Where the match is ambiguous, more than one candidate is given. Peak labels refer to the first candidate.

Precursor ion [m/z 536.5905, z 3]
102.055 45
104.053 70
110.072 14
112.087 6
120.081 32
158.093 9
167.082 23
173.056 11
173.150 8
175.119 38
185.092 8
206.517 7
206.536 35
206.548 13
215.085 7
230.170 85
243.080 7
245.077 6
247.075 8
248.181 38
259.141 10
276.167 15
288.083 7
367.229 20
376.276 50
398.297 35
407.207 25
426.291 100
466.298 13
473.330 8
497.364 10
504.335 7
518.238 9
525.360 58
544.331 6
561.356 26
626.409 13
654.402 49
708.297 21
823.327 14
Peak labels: y1 +R 175.119, y2 +T 276.167, y3 +M 407.207, y6 +GDE 708.297, y7 +D 823.327, b2 +[TMT6plex]-PV 426.291, b3 +V 525.360, b4 +E 654.402, y1-NH3 158.093, y2-NH3 259.141, y4-H2O 518.238, a2 398.297, a3 497.364, a4 626.409, internal DG 173.056, internal DE 245.077, internal MD 247.075, internal DGD 288.083, imm. E 102.055, imm. M 104.053, imm. R-NH3 112.087, tag ion 230.170
Likeliest peptide: [TMT6plex]-PVVEMDGDEMTR
Confidence in the match: 0.99
Chemical formula: C63[13C]4H111N16[15N]O24S2; Calculated mass: 1606.7534 Da; From protein: Isocitrate dehydrogenase [NADP], mitochondrial (IDH2, P48735); Position in protein: 49-60; Precursor neutral mass: 1606.750 Da

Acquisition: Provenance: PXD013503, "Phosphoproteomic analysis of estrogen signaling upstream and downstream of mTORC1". Origin (species): Homo sapiens. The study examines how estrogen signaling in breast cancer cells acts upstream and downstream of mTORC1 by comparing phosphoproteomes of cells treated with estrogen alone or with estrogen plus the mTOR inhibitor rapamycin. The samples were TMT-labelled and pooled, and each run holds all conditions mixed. Instrument used: Q Exactive.